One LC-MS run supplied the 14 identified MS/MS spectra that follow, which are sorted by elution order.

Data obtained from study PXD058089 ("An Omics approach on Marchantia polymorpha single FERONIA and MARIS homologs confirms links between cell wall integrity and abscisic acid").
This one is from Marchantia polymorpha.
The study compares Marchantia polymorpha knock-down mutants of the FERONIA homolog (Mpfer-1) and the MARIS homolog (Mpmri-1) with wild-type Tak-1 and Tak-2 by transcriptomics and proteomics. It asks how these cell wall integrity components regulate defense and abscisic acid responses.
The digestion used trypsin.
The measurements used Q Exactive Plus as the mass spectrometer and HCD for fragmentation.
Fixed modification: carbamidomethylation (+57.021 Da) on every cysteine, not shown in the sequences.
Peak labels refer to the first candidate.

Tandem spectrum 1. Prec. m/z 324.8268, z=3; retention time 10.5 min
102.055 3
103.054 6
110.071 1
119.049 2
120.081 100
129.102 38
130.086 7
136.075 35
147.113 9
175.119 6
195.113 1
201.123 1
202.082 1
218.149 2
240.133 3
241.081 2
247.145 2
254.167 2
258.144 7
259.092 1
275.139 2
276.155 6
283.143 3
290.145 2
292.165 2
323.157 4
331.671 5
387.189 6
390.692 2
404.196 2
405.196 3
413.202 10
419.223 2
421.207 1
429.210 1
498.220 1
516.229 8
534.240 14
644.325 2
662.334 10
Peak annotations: {"E immonium": 102.055, "F immonium": 120.081, "y1-H2O": 129.102, "y1-NH3": 130.086, "Y immonium": 136.075, "y1": 147.113, "EE-H2O internal": 241.081, "y2-H2O": 258.144, "EE internal": 259.092, "y2": 276.155, "a2": 283.143, "YK internal": 292.165, "y5-NH3++": 323.157, "y5++": 331.671, "y3-H2O": 387.189, "y6-H2O++": 404.196, "y3": 405.196, "y6++": 413.202, "YKE internal": 421.207, "y4-H2O": 516.229, "y4": 534.240, "y5-H2O": 644.325, "y5": 662.334}
Top hit: FYKEEEK (99%)
Modified residues: none
Elemental formula: C45H65N9O15
Calculated monoisotopic mass: 971.4600 Da
Protein: Phosphoglycerate kinase (AXG93_1543s1030, A0A176VXE6)
Taxon: Marchantia polymorpha

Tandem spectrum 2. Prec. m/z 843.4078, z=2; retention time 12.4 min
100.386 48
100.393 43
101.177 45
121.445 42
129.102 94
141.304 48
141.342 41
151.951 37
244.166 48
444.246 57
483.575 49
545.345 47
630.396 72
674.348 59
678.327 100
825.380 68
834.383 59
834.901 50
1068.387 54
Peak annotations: {"y1-H2O": 129.102, "y2": 244.166, "b4": 444.246, "y7": 674.348, "y14++": 678.327, "precursor-NH3++": 834.901}
Top hit: SKDLDSTAGHSSQAGPK (90%)
Modified residues: none
Elemental formula: C68H112N22O28
Calculated monoisotopic mass: 1684.8016 Da
Protein: ZZ-type domain-containing protein (AXG93_1962s1510, A0A176WEE7)
Taxon: Marchantia polymorpha

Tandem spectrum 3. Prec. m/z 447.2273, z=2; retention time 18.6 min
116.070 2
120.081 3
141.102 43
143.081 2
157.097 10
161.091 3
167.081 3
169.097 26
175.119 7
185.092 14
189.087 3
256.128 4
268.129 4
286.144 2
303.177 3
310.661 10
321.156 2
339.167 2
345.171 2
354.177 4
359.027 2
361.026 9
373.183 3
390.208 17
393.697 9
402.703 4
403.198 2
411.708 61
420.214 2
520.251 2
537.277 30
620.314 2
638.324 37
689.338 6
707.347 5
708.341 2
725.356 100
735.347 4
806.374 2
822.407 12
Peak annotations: {"F immonium": 120.081, "a2": 141.102, "PS-CO internal": 157.097, "ST-CO internal": 161.091, "PS-H2O internal": 167.081, "b2": 169.097, "y1": 175.119, "PS internal": 185.092, "ST internal": 189.087, "b3": 256.128, "y2": 303.177, "y5-H2O++": 310.661, "b4-H2O": 339.167, "y6-H2O++": 354.177, "y3-NH3": 373.183, "y3": 390.208, "y7-H2O++": 402.703, "y7-NH3++": 403.198, "y7++": 411.708, "y4-NH3": 520.251, "y4": 537.277, "y5-H2O": 620.314, "y5": 638.324, "y6-H2O": 707.347, "y6": 725.356, "y7": 822.407}
Top hit: APSTFSQR (99%)
Modified residues: none
Elemental formula: C38H60N12O13
Calculated monoisotopic mass: 892.4403 Da

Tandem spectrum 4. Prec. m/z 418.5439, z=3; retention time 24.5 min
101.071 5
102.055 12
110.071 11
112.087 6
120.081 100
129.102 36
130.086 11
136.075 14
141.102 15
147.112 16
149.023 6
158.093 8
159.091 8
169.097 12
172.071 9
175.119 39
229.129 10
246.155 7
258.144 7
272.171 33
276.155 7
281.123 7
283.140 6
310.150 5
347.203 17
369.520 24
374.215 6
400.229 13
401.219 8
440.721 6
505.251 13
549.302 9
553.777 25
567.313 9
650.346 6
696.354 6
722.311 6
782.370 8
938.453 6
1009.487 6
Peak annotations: {"Q immonium": 101.071, "E immonium": 102.055, "F immonium": 120.081, "y1-H2O": 129.102, "y1-NH3": 130.086, "Y immonium": 136.075, "PA-CO internal": 141.102, "y1": 147.112, "PA internal": 169.097, "y2-H2O": 258.144, "y2": 276.155, "PAN internal": 283.140, "y9+++": 369.520, "y8++": 505.251, "y4-H2O": 549.302, "y9++": 553.777, "y4": 567.313, "y5": 696.354, "y7": 938.453, "y8": 1009.487}
Top hit: FPANQEYKEK (99%)
Modified residues: none
Elemental formula: C57H84N14O18
Calculated monoisotopic mass: 1252.6088 Da
Protein: Chlorophyll a-b binding protein, chloroplastic (AXG93_1440s1100, A0A176W1W6)
Taxon: Marchantia polymorpha

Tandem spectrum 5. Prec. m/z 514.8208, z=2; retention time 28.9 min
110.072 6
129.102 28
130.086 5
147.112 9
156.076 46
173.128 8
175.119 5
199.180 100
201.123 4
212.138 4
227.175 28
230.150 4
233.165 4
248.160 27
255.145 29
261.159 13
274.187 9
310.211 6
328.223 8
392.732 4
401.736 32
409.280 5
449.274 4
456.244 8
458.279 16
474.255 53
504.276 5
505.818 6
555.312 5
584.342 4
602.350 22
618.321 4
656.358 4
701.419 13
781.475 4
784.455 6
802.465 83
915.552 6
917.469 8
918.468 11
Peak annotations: {"y1-H2O": 129.102, "y1-NH3": 130.086, "y1": 147.112, "TV-CO internal": 173.128, "a2": 199.180, "TV internal": 201.123, "b2": 227.175, "y2-H2O": 230.150, "y2": 248.160, "b3-H2O": 310.211, "b3": 328.223, "y7-H2O++": 392.732, "y7++": 401.736, "b4-H2O": 409.280, "y8-H2O++": 449.274, "y4-H2O": 456.244, "y8++": 458.279, "y4": 474.255, "precursor-H2O++": 505.818, "y5-H2O": 584.342, "y5": 602.350, "y6": 701.419, "b7": 781.475, "y7-H2O": 784.455, "y7": 802.465, "y8": 915.552}
Top hit: LITVKPETK (99%)
Modified residues: none
Elemental formula: C47H85N11O14
Calculated monoisotopic mass: 1027.6277 Da
Protein: CBS domain-containing protein (AXG93_4751s1240, A0A176VE52)
Taxon: Marchantia polymorpha

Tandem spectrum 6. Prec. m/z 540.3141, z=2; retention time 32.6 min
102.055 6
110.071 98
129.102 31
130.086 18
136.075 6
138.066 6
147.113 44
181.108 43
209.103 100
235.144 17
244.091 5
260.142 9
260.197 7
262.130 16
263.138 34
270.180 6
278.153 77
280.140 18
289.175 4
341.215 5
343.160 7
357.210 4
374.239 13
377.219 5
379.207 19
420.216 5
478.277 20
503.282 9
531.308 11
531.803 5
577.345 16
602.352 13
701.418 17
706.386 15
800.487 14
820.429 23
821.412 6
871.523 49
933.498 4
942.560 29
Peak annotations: {"E immonium": 102.055, "H immonium": 110.071, "y1-H2O": 129.102, "y1-NH3": 130.086, "y1": 147.113, "a2": 181.108, "b2": 209.103, "EN internal": 244.091, "y2": 260.197, "b3-H2O": 262.130, "AVV internal": 270.180, "b3": 280.140, "b6++": 289.175, "AAVV internal": 341.215, "VEN internal": 343.160, "y3-NH3": 357.210, "y3": 374.239, "b4": 379.207, "b5": 478.277, "y4": 503.282, "precursor-H2O++": 531.308, "precursor-NH3++": 531.803, "b6": 577.345, "y5": 602.352, "y6": 701.418, "b7": 706.386, "y7": 800.487, "b8": 820.429, "y8": 871.523, "y9": 942.560}
Top hit: HAAVVVENIK (99%)
Modified residues: none
Elemental formula: C48H82N14O14
Calculated monoisotopic mass: 1078.6135 Da
Protein: FAD/NAD(P)-binding domain-containing protein (AXG93_3833s1250, A0A176VN79)
Taxon: Marchantia polymorpha

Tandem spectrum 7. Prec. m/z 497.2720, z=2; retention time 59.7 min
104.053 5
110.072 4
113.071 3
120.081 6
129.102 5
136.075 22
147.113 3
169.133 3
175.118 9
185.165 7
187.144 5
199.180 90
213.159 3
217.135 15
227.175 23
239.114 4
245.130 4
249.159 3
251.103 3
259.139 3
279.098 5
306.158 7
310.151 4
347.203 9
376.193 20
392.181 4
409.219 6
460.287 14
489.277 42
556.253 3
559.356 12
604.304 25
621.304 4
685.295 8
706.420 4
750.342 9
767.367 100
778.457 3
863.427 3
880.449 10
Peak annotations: {"Y immonium": 136.075, "y1": 175.118, "a2": 199.180, "b2": 227.175, "YD-CO internal": 251.103, "YD internal": 279.098, "y4": 376.193, "IYD internal": 392.181, "y5": 489.277, "y6": 604.304, "y7-NH3": 750.342, "y7": 767.367, "y8-NH3": 863.427, "y8": 880.449}
Top hit: LIYDLGSGR (99%)
Modified residues: none
Elemental formula: C44H72N12O14
Calculated monoisotopic mass: 992.5291 Da

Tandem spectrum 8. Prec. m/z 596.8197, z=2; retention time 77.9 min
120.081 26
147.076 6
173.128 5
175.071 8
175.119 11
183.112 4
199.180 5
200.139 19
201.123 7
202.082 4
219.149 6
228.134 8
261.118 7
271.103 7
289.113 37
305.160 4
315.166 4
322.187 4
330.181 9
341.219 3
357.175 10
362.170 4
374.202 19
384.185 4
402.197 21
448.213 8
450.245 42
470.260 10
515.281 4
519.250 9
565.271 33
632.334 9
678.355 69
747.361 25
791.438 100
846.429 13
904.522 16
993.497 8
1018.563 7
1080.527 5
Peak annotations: {"F immonium": 120.081, "a2": 147.076, "b2": 175.071, "y1": 175.119, "NI-CO internal": 200.139, "SN internal": 202.082, "NI internal": 228.134, "a3": 261.118, "b3-H2O": 271.103, "b3": 289.113, "y2-NH3": 305.160, "SNI internal": 315.166, "y2": 322.187, "NIL internal": 341.219, "LDGA internal": 357.175, "a4": 374.202, "b4-H2O": 384.185, "b4": 402.197, "y4": 450.245, "b5": 515.281, "y5": 565.271, "y6": 678.355, "y7": 791.438, "y8": 904.522, "y9": 1018.563}
Top hit: SSNILLDGAFR (99%)
Modified residues: none
Elemental formula: C52H85N15O17
Calculated monoisotopic mass: 1191.6248 Da
Protein: Uncharacterized protein (AXG93_4876s1090, A0A176WC36)
Taxon: Marchantia polymorpha

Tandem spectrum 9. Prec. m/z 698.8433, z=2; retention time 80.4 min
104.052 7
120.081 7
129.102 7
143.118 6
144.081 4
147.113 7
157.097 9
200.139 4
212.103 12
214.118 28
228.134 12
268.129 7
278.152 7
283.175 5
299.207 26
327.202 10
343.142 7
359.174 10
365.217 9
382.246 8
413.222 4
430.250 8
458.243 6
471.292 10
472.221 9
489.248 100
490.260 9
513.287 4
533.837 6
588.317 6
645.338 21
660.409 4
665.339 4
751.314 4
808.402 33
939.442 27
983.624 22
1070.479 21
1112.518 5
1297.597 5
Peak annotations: {"M immonium": 104.052, "a2": 129.102, "y1": 147.113, "b2": 157.097, "PN internal": 212.103, "b3": 214.118, "GGL internal": 228.134, "y2": 278.152, "a4": 299.207, "b4": 327.202, "PNM internal": 343.142, "GGLM internal": 359.174, "a5": 430.250, "b5": 458.243, "y4-NH3": 472.221, "y4": 489.248, "y5": 588.317, "y6": 645.338, "y7": 808.402, "y8": 939.442, "y9": 1070.479, "y12": 1297.597}
Top hit: VGGLMMYGVPNMK (99%)
Modified residues: none
Elemental formula: C61H101N15O16S3
Calculated monoisotopic mass: 1395.6713 Da

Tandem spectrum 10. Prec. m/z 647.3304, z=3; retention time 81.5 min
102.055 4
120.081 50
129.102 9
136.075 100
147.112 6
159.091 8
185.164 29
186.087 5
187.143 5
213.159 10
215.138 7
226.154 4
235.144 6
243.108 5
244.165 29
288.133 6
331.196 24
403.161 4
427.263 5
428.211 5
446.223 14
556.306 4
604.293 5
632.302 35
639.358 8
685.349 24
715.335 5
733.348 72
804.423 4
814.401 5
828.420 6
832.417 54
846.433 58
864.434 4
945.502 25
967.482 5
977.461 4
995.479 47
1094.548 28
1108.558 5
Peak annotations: {"E immonium": 102.055, "F immonium": 120.081, "y1-H2O": 129.102, "Y immonium": 136.075, "y1": 147.112, "W immonium": 159.091, "VI-CO internal": 185.164, "IT-CO internal": 187.143, "VI internal": 213.159, "IT internal": 215.138, "y2-H2O": 226.154, "y2": 244.165, "TW internal": 288.133, "y3": 331.196, "TWD internal": 403.161, "b4": 427.263, "y4-H2O": 428.211, "y4": 446.223, "b5": 556.306, "y5": 632.302, "b6": 685.349, "y6-H2O": 715.335, "y6": 733.348, "a7": 804.423, "b7-H2O": 814.401, "y7-H2O": 828.420, "b7": 832.417, "y7": 846.433, "y8": 945.502, "a8": 967.482, "b8-H2O": 977.461, "b8": 995.479, "b9": 1094.548, "y9": 1108.558}
Top hit: KAQVEEFYVITWDSPK (99%)
Modified residues: none
Elemental formula: C91H134N20O27
Calculated monoisotopic mass: 1938.9727 Da

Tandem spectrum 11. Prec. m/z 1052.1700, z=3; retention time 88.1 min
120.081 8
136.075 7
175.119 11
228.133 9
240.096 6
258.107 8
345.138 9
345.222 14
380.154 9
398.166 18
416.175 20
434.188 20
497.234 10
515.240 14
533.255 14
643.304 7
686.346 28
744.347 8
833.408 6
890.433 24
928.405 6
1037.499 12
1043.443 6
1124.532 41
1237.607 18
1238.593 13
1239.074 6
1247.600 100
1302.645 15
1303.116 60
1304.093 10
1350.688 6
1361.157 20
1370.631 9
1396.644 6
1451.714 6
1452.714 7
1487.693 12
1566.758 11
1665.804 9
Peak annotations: {"F immonium": 120.081, "Y immonium": 136.075, "y1": 175.119, "VQ internal": 228.133, "b3-H2O": 258.107, "b4-H2O": 345.138, "y3": 345.222, "b5-H2O": 416.175, "b5": 434.188, "b6-H2O": 515.240, "b6": 533.255, "b7-H2O": 643.304, "y6": 686.346, "y7": 833.408, "y8": 890.433, "y9": 1037.499, "y10": 1124.532, "y11": 1237.607, "y22-H2O++": 1238.593, "y22-NH3++": 1239.074, "y22++": 1247.600, "y23-NH3++": 1303.116, "y12": 1350.688, "y24++": 1361.157, "b26-H2O++": 1396.644, "y14": 1566.758}
Top hit: SSTSAVQPTYDQSHVDTLISFGFPEDVAR (90%)
Modified residues: none
Elemental formula: C138H208N36O49
Calculated monoisotopic mass: 3153.4891 Da
Protein: Ubiquitin carboxyl-terminal hydrolase (AXG93_2381s1230, A0A176VP45)
Taxon: Marchantia polymorpha

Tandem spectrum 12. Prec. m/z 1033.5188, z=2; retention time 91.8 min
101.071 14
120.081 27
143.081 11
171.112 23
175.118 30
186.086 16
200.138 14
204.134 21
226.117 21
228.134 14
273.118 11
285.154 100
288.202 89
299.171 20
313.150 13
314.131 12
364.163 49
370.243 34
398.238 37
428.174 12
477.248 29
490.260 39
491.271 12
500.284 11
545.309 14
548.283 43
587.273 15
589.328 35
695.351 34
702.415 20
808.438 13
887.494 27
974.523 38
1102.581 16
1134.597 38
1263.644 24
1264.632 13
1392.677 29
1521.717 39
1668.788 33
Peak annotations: {"Q immonium": 101.071, "F immonium": 120.081, "b2": 171.112, "AN internal": 186.086, "NL-CO internal": 200.138, "y2": 204.134, "PQ internal": 226.117, "NL internal": 228.134, "b3": 285.154, "ANL internal": 299.171, "y3": 364.163, "a4": 370.243, "b4": 398.238, "y4": 477.248, "b5": 545.309, "y5": 548.283, "y6": 695.351, "y7": 808.438, "y10": 1134.597, "y11": 1263.644, "y12": 1392.677, "y13": 1521.717, "y14": 1668.788}
Top hit: VANLFEEETPQLFALCGK (99%)
Modified residues: only the fixed ones
Elemental formula: C93H144N22O29S
Calculated monoisotopic mass: 2065.0190 Da
Protein: DNA damage-binding protein 1 (AXG93_1838s1280, A0A176WEZ4)
Taxon: Marchantia polymorpha

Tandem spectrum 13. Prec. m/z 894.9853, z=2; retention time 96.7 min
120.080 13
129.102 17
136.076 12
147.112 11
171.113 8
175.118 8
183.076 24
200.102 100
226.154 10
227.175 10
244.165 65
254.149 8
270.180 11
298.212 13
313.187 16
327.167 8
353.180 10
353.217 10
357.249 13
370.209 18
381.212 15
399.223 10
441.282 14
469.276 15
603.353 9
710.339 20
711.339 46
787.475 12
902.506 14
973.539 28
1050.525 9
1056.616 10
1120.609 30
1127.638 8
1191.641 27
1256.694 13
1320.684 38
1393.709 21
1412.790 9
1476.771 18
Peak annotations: {"F immonium": 120.080, "y1-H2O": 129.102, "y1": 147.112, "LG internal": 171.113, "b2-NH3": 183.076, "b2": 200.102, "y2-H2O": 226.154, "y2": 244.165, "LGV internal": 270.180, "b3": 313.187, "b4-NH3": 353.180, "y3": 357.249, "b4": 370.209, "LGVE internal": 399.223, "a5": 441.282, "b5": 469.276, "y5": 603.353, "y7": 787.475, "y8": 902.506, "y9": 973.539, "y10": 1120.609, "y11-CH4SO": 1127.638, "y11": 1191.641, "y12-CH4SO": 1256.694, "y12": 1320.684, "y14": 1476.771}
Top hit: AQLGVEAFADALM(ox)VIPK (99%)
Modified residues: oxidation on M13
Elemental formula: C81H133N19O24S
Calculated monoisotopic mass: 1787.9492 Da
Protein: T-complex protein 1 subunit zeta (AXG93_777s1070, A0A176VNV5)
Taxon: Marchantia polymorpha

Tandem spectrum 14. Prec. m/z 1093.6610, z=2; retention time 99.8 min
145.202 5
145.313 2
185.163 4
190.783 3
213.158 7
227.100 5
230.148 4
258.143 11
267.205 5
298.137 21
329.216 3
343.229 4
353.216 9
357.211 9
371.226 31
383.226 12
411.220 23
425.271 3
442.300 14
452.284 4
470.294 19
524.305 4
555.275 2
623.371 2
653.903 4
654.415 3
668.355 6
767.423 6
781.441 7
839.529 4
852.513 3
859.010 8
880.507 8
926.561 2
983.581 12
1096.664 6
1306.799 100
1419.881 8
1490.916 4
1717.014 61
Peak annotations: {"a2": 185.163, "b2": 213.158, "PE internal": 227.100, "VTG internal": 258.143, "PEA internal": 298.137, "a4": 343.229, "b4-H2O": 353.216, "VTGV internal": 357.211, "b4": 371.226, "PEAI internal": 411.220, "a5": 442.300, "b5-H2O": 452.284, "b5": 470.294, "y12++": 653.903, "b8": 767.423, "y7": 839.529, "a9": 852.513, "y16++": 859.010, "b9": 880.507, "y8": 926.561, "y9": 983.581, "y10": 1096.664, "y12": 1306.799, "y13": 1419.881, "y14": 1490.916, "y16": 1717.014}
Top hit: IVTGVPEAIPIIGSPLVELLR (99%)
Modified residues: none
Elemental formula: C102H176N24O28
Calculated monoisotopic mass: 2185.3086 Da
Protein: Cytochrome b6 (petB, P06248)
Taxon: Marchantia polymorpha